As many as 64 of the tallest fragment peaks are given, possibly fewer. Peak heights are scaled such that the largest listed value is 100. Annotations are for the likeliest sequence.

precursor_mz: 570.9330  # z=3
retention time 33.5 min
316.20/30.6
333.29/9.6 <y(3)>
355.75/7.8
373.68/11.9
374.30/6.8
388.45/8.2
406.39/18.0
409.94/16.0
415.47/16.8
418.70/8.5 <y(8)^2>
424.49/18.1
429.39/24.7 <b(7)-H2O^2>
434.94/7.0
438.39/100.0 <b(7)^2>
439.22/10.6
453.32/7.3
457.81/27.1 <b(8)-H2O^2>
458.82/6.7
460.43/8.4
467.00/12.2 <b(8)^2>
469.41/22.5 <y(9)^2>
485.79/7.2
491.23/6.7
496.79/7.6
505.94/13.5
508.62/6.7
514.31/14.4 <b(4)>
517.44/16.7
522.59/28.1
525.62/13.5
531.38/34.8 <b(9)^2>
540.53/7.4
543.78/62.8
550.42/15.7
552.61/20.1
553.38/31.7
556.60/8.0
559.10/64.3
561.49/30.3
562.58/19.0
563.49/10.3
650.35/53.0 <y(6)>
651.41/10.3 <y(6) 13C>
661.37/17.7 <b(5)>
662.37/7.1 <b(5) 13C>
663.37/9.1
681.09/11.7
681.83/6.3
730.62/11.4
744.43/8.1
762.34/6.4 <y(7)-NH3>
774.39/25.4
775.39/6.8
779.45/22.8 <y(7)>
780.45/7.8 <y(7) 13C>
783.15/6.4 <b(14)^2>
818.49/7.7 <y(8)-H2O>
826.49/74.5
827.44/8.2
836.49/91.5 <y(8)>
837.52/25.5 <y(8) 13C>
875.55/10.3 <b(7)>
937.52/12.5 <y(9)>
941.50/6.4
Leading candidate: IREDM[+15.9949]LTGESDDVSK
Probability correct: 0.99
PTMs: oxidation on M5
Precursor mass error: -0.4 ppm
Share of listed intensity explained: 43%
Backbone bonds with an ion: 8 of 14
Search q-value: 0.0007
Observed mass: 1709.777 Da

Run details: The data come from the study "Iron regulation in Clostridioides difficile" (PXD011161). Sample organism: Clostridioides difficile 050-P50-2011. Conditions of this sample: material: cells (cytoplasmic proteome); genotype: wild type; treatment: high iron; dose: 15 µM iron; time: exponential growth phase; medium: Clostridium difficile minimal medium (CDMM). For digestion, trypsin was used. Run on LTQ Orbitrap Elite, fragmented with CID. Fragment m/z values are accurate only to about 0.5.